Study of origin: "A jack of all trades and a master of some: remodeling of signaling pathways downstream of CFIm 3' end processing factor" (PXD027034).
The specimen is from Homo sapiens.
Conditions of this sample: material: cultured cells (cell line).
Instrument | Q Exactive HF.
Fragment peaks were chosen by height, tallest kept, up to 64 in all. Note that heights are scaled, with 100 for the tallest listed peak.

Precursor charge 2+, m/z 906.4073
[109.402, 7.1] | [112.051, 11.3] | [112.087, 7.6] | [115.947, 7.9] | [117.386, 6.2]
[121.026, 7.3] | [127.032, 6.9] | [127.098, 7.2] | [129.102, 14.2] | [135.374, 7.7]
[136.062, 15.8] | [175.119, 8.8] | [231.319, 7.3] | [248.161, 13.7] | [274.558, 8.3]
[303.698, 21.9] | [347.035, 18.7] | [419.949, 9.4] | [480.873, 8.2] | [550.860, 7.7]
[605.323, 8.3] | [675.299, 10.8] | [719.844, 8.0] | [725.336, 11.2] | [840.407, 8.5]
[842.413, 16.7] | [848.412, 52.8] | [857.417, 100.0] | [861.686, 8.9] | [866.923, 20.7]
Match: unidentified
Observed mass: 1810.800 Da